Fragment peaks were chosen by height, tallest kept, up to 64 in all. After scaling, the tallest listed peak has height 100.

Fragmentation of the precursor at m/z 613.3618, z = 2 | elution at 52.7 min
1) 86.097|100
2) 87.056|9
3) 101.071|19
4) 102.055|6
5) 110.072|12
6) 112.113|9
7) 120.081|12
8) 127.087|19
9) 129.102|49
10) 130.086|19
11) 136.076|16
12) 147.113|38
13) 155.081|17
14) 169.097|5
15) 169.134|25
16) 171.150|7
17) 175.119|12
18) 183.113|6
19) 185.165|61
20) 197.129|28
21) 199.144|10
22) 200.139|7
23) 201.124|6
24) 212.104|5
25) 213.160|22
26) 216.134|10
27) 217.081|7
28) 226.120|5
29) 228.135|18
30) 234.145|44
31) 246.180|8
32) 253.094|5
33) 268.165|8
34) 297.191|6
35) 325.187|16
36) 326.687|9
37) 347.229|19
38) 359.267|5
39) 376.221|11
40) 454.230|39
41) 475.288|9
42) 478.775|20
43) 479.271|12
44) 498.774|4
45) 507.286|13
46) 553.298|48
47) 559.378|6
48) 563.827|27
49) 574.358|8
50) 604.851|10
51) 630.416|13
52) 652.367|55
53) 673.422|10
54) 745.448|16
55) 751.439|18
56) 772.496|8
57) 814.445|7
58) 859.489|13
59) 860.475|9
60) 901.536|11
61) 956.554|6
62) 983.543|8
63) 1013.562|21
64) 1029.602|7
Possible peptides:
  LVGPNDATVLVK - 99%
Elemental formula: C55H96N14O17
Intensity explained: 40%
Taxon: Myxococcus xanthus
Fragment annotation:
86.097  immonium L/I
185.165  a2
129.102  y1-H2O
147.113  y1
213.160  b2
1013.562  y10
478.775  y9^2
130.086  y1-NH3
745.448  y7
507.286  y10^2
630.416  y6
859.489  y8
604.851  precursor-NH3^2
87.056  immonium N
246.180  y2
956.554  y9
559.378  y5
359.267  y3
498.774  y10-NH3^2

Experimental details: This one is from Myxococcus xanthus DK 1622. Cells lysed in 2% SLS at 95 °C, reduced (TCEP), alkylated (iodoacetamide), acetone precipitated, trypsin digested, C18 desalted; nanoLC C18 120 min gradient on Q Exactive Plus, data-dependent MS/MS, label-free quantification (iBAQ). Recorded for this sample: strain: DK1622 derivative. The peptides result from digestion with trypsin.